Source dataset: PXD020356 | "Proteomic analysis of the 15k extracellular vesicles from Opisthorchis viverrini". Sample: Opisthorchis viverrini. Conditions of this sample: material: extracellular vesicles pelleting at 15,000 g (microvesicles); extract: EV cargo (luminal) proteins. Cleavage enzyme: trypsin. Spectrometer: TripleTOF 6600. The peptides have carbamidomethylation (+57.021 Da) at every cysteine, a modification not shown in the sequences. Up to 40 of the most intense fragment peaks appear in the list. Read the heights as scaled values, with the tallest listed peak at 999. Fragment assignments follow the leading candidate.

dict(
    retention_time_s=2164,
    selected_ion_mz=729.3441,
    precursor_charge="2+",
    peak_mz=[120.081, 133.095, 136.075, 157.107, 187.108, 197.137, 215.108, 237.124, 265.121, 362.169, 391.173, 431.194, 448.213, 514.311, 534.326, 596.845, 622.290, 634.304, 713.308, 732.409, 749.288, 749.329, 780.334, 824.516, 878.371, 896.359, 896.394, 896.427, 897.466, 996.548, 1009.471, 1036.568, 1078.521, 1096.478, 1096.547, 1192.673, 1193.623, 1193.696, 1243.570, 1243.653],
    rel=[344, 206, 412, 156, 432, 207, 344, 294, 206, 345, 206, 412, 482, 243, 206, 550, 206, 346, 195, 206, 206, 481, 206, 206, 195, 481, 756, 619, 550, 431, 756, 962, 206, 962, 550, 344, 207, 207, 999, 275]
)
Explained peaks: y3 +DEK (391.17), y4 +G (448.21), y6 +SV (634.30), y7 +D (749.33), y8 +F (896.39), y9 +L (1009.47), y11 +FS (1243.57), y11++ (622.29), b3 +DVF (362.17), y8-H2O (878.37), y10-H2O (1078.52), b4-H2O (431.19), a2 (187.11), imm F (120.08)
Peptide call: DVFSLFDSVGDEK
Assignment confidence: near certain, 99%
Close rivals: -
Modifications: none
Molecular formula: C65H96N14O24
Intensity explained: 40%
From protein: EF hand (X801_00696, A0A1S8X9H2)
Residues: 14-26